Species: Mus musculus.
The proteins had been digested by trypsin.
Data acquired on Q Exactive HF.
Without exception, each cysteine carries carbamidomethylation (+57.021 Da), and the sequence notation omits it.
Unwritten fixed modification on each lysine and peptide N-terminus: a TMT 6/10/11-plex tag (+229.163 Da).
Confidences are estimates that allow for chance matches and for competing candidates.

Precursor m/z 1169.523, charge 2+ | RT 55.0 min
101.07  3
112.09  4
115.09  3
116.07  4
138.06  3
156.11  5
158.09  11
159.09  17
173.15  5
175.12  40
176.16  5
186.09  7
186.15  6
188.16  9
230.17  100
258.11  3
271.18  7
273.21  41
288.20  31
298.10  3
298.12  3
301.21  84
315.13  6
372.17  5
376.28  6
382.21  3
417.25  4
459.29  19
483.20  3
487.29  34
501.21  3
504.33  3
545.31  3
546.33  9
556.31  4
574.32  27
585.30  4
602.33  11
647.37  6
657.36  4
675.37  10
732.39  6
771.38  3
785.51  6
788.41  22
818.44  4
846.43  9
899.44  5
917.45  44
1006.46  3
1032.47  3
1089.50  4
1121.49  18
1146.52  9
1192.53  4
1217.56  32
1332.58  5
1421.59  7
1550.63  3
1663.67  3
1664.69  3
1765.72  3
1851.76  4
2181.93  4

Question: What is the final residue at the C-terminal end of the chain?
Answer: Arginine, R.

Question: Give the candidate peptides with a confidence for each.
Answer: AWSTGNCDAGGDEWGQEIR, almost certain

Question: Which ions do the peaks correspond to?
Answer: 101.07 (immonium Q) | 112.09 (immonium R-NH3) | 158.09 (y1-NH3) | 159.09 (immonium W) | 175.12 (y1) | 186.09 (internal-GQ) | 230.17 (tag ion) | 258.11 (internal-QE) | 271.18 (y2-NH3) | 273.21 (a1) | 288.20 (y2) | 301.21 (b1) | 315.13 (internal-GQE) | 372.17 (internal-WGQ) | 417.25 (y3) | 459.29 (a2) | 487.29 (b2) | 501.21 (internal-EWGQ) | 545.31 (y4) | 546.33 (a3) | 556.31 (b3-H2O) | 574.32 (b3) | 585.30 (y5-NH3) | 602.33 (y5) | 647.37 (a4) | 657.36 (b4-H2O) | 675.37 (b4) | 732.39 (b5) | 771.38 (y6-NH3) | 788.41 (y6) | 818.44 (a6) | 846.43 (b6) | 899.44 (y7-H2O) | 917.45 (y7) | 1006.46 (b7) | 1032.47 (y8) | 1089.50 (y9) | 1121.49 (b8) | 1146.52 (y10) | 1192.53 (b9) | 1217.56 (y11) | 1332.58 (y12) | 1421.59 (b12) | 1550.63 (b13) | 1663.67 (y15) | 1664.69 (y15 isotope) | 1851.76 (y17)

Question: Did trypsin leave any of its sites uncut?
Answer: No, none.